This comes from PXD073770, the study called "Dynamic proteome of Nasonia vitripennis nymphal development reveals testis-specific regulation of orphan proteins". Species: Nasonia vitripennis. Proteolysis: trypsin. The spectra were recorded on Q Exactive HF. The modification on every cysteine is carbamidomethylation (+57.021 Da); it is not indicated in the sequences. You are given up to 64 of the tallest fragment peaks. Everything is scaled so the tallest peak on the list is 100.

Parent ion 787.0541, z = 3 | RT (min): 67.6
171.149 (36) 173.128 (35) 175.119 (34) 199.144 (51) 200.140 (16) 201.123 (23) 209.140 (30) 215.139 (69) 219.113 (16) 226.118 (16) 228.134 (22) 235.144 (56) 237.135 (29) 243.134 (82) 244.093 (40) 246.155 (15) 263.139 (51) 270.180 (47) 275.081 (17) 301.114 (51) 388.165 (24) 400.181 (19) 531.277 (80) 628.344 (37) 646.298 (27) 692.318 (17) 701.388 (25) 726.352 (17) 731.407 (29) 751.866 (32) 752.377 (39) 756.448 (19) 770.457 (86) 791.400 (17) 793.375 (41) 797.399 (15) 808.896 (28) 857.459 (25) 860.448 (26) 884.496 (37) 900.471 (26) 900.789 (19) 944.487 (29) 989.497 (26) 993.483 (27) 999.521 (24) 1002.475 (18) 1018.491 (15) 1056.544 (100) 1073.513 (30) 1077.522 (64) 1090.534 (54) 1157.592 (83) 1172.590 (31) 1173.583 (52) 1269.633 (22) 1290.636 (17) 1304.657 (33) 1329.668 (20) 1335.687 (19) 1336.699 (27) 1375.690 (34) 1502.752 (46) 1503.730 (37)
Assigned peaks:
860.448  y(8)
989.497  y(9)
1090.534  y(10)
1290.636  y(12)
1502.752  y(14)
751.866  y(14)++
808.896  y(15)++
1002.475  y(18)++
243.134  b(2)
1269.633  b(11)
1073.513  y(10)-NH3
993.483  y(18)-H2O++
726.352  b(6)-NH3
215.139  a(2)
388.165  internal-ICN
Proposed sequence: LEICNLNPDSLTEDDLNAGKK, strong
Mods: only the fixed ones | Elemental formula: C98H163N27O38S | Calculated monoisotopic mass: 2358.1373 Da | Precursor mass error: +1.3 ppm | From protein: Calpain-A (100119123, A0A7M7J1S0) | Species: Nasonia vitripennis | Neutral mass: 2358.140 Da | Order not fixed by the main ion series: L1-E2, C4-L6, P8-D9, S10-L11, D14-K21
Looks chimeric with: VVAFTGDNPGSLAGLR [z=2] - y(1) 175.119, b(2) 199.144, b(3) 270.180, y(8) 770.457, y(9) 884.496, y(10) 999.521, y(11) 1056.544, y(12) 1157.592, y(13) 1304.657